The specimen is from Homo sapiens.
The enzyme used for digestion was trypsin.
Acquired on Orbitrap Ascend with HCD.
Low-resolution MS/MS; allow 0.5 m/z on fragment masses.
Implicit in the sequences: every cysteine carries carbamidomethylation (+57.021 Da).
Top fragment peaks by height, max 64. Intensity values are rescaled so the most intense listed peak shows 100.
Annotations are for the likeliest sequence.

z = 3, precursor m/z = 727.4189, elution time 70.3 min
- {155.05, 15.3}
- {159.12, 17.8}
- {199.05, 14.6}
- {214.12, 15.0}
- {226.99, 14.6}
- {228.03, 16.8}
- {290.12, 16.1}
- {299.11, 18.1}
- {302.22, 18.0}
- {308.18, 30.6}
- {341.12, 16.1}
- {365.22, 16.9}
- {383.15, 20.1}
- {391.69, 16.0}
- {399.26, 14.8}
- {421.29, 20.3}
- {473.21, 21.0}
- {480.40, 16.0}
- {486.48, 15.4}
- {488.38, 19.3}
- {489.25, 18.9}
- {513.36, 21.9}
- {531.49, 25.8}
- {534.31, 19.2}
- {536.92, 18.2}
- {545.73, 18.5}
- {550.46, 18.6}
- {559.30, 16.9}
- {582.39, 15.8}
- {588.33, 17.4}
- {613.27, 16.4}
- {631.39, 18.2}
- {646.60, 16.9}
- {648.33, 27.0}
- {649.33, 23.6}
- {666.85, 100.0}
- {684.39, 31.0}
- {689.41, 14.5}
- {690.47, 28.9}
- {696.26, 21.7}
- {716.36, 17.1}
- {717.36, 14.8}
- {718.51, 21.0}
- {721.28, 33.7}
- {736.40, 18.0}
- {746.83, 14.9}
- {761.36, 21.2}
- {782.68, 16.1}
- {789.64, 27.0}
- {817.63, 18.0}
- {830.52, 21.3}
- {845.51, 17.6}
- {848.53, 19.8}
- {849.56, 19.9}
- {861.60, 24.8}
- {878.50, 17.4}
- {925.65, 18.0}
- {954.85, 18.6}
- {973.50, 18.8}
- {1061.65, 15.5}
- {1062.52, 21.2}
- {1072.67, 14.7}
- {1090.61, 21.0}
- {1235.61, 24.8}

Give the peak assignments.
155.05: y1 +K[+8.0142] | 302.22: y2 +F | 488.38: y3 +W | 684.39: y5 +PV | 1235.61: y10 | 666.85: y11++ +P | 308.18: b3 +VAH | 421.29: b4 +I | 534.31: b5 +L | 648.33: b6 +N | 848.53: b8 +IS | 473.21: b9++ +P | 290.12: b3-H2O | 631.39: b6-NH3 | 830.52: b8-H2O | 721.28: parent-H2O+++ | 159.12: imm W

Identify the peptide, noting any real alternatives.
VAHILNISPPLNLNPVWFK[+8.0142] (prob. 99%)